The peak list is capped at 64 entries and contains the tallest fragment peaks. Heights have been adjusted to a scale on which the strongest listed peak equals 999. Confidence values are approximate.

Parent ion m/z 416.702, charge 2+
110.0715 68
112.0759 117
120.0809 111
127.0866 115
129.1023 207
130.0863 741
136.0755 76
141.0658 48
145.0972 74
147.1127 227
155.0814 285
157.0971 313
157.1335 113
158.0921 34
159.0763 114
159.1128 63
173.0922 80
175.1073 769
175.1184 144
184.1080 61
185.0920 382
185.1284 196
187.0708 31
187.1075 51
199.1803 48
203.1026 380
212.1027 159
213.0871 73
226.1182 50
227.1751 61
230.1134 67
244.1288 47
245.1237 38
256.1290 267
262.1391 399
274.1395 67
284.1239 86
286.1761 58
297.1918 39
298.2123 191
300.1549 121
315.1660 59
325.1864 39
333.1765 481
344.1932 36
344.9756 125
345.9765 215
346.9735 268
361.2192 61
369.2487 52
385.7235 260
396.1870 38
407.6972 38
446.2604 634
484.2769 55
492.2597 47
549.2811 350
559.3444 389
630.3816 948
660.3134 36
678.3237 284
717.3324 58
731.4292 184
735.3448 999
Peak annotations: [(175.1184, "y1"), (361.2192, "y3"), (492.2597, "y4"), (549.2811, "y5"), (678.3237, "y6"), (735.3448, "y7"), (155.0814, "b2"), (284.1239, "b3"), (158.0921, "y1-NH3"), (245.1237, "y2-NH3"), (344.1932, "y3-NH3"), (660.3134, "y6-H2O"), (717.3324, "y7-H2O"), (127.0866, "a2"), (256.1290, "a3"), (407.6972, "p-H2O++")]
Candidate: PGEGMVSR
Conf.: 99%
Explained intensity: 24% | Protein's organism: Phaffia rhodozyma | Peptide ends: one end was not made by the enzyme | Order not shown by the fragments: V6-S7

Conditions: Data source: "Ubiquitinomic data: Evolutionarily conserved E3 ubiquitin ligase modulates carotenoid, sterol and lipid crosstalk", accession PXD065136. Sample: Phaffia rhodozyma. Experimental condition: strain: CBS 6938; material: cells; time: 12 h culture; extract: K-ε-GG ubiquitin remnant peptide enrichment. Proteolysis was carried out with trypsin. These are HCD spectra acquired on Q Exactive HF-X.